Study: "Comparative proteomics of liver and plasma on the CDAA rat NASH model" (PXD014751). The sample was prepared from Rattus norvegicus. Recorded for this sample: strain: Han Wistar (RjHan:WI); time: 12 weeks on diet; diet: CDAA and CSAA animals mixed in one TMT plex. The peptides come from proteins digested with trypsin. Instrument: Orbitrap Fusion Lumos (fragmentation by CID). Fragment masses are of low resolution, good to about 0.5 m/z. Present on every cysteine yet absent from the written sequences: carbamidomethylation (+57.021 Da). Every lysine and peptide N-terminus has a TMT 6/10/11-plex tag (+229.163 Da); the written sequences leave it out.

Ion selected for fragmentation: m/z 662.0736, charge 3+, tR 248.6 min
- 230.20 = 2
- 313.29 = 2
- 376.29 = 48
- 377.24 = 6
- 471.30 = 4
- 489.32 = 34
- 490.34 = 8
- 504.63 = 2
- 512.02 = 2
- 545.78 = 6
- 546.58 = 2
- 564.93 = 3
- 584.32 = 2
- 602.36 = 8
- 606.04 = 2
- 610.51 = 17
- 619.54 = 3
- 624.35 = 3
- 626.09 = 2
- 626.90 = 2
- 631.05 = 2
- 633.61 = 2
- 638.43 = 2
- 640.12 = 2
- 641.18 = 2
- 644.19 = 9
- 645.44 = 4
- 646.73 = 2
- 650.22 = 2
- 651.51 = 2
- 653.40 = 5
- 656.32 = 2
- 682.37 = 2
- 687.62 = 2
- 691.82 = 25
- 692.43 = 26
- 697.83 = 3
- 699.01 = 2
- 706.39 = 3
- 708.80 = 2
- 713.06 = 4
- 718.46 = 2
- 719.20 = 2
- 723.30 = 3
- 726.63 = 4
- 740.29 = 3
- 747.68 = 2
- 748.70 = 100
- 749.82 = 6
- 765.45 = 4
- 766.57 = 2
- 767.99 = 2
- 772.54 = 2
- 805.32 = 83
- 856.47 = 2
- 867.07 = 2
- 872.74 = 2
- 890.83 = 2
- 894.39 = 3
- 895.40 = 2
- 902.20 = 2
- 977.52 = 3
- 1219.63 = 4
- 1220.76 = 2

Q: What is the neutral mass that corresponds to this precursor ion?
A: The m/z less the proton mass (1.00728), all multiplied by 3, is 1983.199 Da.

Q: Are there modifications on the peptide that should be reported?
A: No, none.

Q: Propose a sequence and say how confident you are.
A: SILLTGYLEYLLK
Confidence in the match: almost certain, 99%

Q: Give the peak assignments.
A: [(748.70, "b11++"), (805.32, "b12++"), (376.29, "y1"), (489.32, "y2"), (691.82, "b10++"), (610.51, "b9++"), (490.34, "y2 iso1"), (602.36, "y3"), (377.24, "y1 iso1"), (545.78, "b8++"), (471.30, "y2-H2O"), (1219.63, "b9"), (765.45, "y4"), (977.52, "b7"), (894.39, "y5"), (638.43, "b4-H2O"), (766.57, "y4 iso1"), (1220.76, "b9 iso1")]

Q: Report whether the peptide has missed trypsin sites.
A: Missed cleavages: none.

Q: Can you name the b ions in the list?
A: b7, b8, b9, b10, b11 and b12.

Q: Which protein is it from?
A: Kynureninase (Kynu, P70712), residues 361 to 373.

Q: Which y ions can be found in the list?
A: y1, y2, y3, y4 and y5.